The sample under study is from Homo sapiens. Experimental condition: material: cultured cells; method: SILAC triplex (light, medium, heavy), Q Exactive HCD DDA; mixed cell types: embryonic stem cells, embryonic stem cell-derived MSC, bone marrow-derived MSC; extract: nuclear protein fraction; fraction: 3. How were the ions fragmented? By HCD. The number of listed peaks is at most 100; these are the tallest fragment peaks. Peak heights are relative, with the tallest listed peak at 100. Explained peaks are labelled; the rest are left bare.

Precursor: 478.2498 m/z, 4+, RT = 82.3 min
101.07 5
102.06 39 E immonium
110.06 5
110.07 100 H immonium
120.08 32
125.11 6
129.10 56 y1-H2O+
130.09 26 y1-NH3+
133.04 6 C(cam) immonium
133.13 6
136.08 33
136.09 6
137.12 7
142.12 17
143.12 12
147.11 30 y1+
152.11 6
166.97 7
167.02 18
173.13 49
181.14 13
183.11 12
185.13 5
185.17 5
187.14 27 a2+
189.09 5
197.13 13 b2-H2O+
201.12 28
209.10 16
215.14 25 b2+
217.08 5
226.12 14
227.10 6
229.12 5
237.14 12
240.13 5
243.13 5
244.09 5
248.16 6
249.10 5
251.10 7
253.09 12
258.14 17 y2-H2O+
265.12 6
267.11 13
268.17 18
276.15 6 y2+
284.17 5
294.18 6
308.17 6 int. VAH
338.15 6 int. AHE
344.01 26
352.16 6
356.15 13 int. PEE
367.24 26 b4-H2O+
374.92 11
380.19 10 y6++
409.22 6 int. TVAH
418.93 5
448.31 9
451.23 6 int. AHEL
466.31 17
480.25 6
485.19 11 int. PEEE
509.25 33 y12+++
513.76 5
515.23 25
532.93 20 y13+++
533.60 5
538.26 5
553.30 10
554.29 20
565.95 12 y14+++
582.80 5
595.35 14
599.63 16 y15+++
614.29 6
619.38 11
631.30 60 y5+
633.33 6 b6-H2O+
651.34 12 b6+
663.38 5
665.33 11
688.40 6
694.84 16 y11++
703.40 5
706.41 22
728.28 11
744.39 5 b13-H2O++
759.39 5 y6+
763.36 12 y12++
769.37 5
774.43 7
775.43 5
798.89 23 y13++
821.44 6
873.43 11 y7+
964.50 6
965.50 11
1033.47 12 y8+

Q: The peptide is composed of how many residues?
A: 16 amino acid residues.

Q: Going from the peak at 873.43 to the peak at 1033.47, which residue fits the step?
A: That is a gap of 160.04, so it matches cysteine (C) with carbamidomethylation (residue mass 160.03).

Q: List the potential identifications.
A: LTVAHELLC(cam)NKPEEEK
How sure: 0.99
Also possible: none in contention

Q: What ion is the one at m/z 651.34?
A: The signal at m/z 651.34 is annotated b6+: the first 6 residues (LTVAHE), charge 1+.

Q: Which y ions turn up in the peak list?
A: y1, y2, y5, y6, y7, y8, y11, y12, y13, y14 and y15.

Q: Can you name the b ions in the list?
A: b2 and b6.